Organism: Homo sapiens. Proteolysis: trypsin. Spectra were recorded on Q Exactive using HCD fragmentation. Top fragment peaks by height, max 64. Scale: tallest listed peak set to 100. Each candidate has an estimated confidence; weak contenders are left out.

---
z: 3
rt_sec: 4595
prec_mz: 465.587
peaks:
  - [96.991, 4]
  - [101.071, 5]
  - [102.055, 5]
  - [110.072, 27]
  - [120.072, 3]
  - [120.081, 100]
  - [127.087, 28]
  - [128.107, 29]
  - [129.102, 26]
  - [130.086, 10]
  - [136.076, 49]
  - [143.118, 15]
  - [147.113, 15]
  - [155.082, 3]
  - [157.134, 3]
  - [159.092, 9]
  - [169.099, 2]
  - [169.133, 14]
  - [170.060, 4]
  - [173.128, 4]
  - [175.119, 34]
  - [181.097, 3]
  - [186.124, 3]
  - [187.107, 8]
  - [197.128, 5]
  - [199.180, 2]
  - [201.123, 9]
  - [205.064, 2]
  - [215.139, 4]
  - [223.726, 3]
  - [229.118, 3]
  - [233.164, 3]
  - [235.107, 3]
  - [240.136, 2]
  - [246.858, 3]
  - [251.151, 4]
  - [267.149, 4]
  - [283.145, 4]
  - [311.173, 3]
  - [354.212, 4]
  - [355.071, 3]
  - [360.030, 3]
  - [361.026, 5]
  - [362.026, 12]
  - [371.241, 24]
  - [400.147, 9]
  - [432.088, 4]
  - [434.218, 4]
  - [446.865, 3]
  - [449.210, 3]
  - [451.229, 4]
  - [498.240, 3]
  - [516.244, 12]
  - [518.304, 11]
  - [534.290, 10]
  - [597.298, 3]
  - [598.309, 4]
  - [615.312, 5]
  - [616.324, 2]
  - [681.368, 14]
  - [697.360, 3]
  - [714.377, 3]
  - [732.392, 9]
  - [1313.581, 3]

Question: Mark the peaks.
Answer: 120.08 (imm. F) | 127.09 (a1) | 136.08 (imm. Y) | 155.08 (b1) | 169.13 (int PV-28) | 173.13 (int TV-28) | 175.12 (y1) | 186.12 (y3^2) | 197.13 (int PV) | 201.12 (int TV) | 354.21 (y3-17) | 371.24 (y3) | 498.24 (b4-18) | 516.24 (b4) | 518.30 (y4) | 597.30 (b5-18) | 615.31 (b5) | 681.37 (y5) | 714.38 (b6)

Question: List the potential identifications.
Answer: [Carbamidomethyl]-PPYTVVYFPVR
Estimated confidence: 90%

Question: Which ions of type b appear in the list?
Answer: b1, b4, b5 and b6.

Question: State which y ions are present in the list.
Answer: y1, y3, y4 and y5.

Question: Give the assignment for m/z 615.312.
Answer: The peak at m/z 615.312 comes from b5, that is, the first 5 residues (PPYTV), charge 1+.

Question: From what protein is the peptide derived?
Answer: Glutathione S-transferase P (GSTP1, P09211), residues 2 to 12.